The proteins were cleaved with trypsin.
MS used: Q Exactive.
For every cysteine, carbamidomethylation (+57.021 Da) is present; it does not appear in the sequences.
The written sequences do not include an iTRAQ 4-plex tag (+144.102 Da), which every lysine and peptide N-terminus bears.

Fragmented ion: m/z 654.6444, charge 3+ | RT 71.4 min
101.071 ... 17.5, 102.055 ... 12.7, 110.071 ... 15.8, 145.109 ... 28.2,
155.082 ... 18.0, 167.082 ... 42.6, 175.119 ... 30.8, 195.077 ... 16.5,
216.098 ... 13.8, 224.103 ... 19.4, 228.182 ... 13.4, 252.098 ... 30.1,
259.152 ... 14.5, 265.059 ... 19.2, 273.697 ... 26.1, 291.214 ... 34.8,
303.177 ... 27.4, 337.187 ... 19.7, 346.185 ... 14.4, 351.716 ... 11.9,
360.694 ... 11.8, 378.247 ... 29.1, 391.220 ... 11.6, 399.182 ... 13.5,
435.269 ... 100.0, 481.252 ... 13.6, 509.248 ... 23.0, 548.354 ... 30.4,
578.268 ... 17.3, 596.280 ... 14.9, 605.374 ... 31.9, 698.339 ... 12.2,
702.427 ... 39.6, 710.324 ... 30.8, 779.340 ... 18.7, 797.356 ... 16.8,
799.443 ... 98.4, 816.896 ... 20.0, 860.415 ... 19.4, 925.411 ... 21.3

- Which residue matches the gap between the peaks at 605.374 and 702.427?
  The gap amounts to 97.053; the matching residue is proline (P) at residue mass 97.053.

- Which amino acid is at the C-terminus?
  Lysine, symbol K.

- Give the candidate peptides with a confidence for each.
  NSYSNSQAPS[Phospho]PGLGSK
Reliability: confident

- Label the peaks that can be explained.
  - y1, 291.214
- y2, 378.247
- y3, 435.269
- y4, 548.354
- y5, 605.374
- y6, 702.427
- y6^2, 351.716
- b1, 259.152
- b2, 346.185
- b3, 509.248
- b4, 596.280
- b5, 710.324
- b6, 797.356
- b7, 925.411
- b4-H2O, 578.268
- b6-H2O, 779.340
- a3, 481.252
- int. PG, 155.082
- int. SQ, 216.098
- int. PS[Phospho], 265.059
- immonium Q, 101.071
- tag ion, 145.109